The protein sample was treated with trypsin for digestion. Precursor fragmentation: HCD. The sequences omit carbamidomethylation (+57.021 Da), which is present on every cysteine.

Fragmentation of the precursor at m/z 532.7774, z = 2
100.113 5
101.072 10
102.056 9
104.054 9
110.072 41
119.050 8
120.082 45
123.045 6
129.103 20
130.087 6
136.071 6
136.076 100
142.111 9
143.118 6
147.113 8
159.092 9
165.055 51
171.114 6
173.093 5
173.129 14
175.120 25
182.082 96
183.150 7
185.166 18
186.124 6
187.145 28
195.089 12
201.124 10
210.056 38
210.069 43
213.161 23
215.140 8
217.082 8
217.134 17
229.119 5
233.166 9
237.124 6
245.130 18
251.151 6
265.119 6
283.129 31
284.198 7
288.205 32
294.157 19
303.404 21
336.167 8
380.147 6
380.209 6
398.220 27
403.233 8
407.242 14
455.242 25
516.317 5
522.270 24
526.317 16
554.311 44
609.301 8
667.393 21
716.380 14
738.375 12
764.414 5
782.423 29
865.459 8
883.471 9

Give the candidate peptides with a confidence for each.
FLHGVLDTY, probability 99%

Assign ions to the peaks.
imm. Y at 136.076; y1 at 182.082; imm. F at 120.082; b5 at 554.311; imm. H at 110.072; y2 at 283.129; b7 at 782.423; b3 at 398.220; b4 at 455.242; internal VL at 213.161; b6 at 667.393; internal HGV at 294.157; internal VL-CO at 185.166; a5 at 526.317; internal LHGV at 407.242; internal HG at 195.089; internal LD-CO at 201.124; a2 at 233.166; b8 at 883.471; internal DT at 217.082; b8-H2O at 865.459; internal LH at 251.151; y2-H2O at 265.119; b3-H2O at 380.209; y3-H2O at 380.147; internal LD at 229.119; b7-H2O at 764.414